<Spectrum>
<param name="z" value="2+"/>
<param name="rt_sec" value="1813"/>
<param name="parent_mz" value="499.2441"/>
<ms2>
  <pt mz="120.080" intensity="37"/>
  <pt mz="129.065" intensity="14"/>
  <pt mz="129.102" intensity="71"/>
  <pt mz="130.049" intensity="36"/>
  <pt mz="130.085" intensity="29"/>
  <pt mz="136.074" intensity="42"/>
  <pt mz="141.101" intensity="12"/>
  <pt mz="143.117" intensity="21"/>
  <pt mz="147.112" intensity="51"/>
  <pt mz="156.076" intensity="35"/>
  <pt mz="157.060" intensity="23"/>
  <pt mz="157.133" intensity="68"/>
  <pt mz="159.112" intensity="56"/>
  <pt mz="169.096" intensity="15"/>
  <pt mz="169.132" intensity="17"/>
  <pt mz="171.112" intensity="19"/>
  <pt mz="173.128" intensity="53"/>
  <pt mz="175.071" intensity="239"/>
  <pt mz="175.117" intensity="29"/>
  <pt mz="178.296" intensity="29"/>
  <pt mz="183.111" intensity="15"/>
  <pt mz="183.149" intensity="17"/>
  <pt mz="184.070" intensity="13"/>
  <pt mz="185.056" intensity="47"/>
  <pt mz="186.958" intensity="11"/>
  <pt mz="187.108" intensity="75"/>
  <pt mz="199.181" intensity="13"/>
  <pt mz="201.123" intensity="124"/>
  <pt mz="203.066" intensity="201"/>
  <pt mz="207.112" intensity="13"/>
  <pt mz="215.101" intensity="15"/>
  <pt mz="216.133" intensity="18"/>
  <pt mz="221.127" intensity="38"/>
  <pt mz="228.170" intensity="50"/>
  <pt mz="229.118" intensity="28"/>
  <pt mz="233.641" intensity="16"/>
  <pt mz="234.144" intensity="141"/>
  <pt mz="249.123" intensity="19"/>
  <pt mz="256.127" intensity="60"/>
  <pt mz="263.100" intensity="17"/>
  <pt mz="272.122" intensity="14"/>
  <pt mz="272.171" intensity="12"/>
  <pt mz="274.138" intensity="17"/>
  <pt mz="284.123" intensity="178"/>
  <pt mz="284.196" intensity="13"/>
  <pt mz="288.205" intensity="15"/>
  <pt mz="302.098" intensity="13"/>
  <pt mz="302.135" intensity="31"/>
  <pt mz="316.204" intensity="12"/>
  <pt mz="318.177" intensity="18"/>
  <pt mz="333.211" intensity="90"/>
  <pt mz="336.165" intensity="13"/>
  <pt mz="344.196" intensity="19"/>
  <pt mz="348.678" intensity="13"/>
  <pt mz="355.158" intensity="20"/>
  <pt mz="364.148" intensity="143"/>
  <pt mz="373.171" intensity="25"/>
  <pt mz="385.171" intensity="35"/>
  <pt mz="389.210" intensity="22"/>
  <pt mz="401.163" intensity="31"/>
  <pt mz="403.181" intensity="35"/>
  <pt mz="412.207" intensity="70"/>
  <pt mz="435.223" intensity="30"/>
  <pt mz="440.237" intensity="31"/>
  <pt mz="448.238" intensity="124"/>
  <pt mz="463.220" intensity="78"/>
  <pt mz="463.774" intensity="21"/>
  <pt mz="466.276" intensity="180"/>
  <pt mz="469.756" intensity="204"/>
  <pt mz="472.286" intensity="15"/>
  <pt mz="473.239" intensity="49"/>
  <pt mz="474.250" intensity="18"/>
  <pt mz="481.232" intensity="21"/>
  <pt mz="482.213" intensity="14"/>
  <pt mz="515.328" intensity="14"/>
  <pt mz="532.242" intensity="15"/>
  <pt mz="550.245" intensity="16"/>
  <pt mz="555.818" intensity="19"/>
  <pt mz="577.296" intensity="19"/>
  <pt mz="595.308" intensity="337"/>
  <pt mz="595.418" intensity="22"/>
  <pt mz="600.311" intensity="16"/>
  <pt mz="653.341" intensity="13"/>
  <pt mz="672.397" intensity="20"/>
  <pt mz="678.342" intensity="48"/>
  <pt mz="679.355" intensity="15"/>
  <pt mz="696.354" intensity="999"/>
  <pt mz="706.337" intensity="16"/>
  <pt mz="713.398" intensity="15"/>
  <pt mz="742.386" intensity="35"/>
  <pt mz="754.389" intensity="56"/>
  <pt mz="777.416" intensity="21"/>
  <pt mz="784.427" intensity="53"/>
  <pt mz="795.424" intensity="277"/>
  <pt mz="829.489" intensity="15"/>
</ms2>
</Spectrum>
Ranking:
#1 DSVTFDVSK, probability 0.99
Modifications: none
Elemental formula: C43H68N10O17
Mass error: -2.7 ppm
Explained intensity: 69%
Backbone bonds with an ion: 7 of 8
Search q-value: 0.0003
Precursor neutral mass: 996.474 Da
Explained peaks:
ion	m/z
y1	147.11
y2	234.14
y3	333.21
y4	448.24
y5	595.31
y6	696.35
y6(2+)	348.68
y7	795.42
b2	203.07
b3	302.14
b4	403.18
b5	550.25
y1-18	129.10
y1-17	130.09
y2-18	216.13
y5-18	577.30
y6-18	678.34
y7-18	777.42
y7-18(2+)	389.21
b2-18	185.06
b3-18	284.12
b4-18	385.17
b5-18	532.24
a2	175.07
a3	274.14
internal SV-28	159.11
internal SV-18	169.10
internal VT-28	173.13
internal VT-18	183.11
internal SV	187.11
internal VT	201.12
internal DV	215.10
internal TF-28	221.13
internal TF	249.12
internal FD	263.10
internal TFD	364.15
internal SVTF	435.22
internal VTFD	463.22
imm. F	120.08

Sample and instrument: The peptides come from proteins digested with trypsin. MS2 spectra: HCD, acquired on LTQ Orbitrap Elite.